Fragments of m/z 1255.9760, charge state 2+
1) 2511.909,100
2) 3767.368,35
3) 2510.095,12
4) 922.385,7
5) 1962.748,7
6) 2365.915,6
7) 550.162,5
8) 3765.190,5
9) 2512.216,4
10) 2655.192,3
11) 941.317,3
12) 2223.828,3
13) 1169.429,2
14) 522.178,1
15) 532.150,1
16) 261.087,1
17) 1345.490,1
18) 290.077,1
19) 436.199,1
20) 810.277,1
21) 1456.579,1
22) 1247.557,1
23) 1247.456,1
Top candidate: EC[Carbamidomethyl]MEPYMDLC[Carbamidomethyl]MEPC[Carbamidomethyl]TQDSSK - 90%
Modifications: carbamidomethylation on C2, carbamidomethylation on C10 and carbamidomethylation on C14
Formula: C99H155N25O39S6
Error: +5.4 ppm
Share of listed intensity explained: 11%
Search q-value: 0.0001
Measured neutral mass: 2509.937 Da
Residues the ladder does not order: E1-C2, M3-E4, P5-Y6, D8-L9, C10-E12, P13-Q16, D17-K20
Identified fragments: 290.077 is b2, 436.199 is y4, 532.150 is b4-H2O, 550.162 is b4, 810.277 is b6, 922.385 is y8, 941.317 is b7, 1169.429 is b9, 1247.456 is precursor-NH3^2

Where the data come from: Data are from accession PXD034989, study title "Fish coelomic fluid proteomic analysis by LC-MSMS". Digestion enzyme: trypsin. Instrument: timsTOF Pro.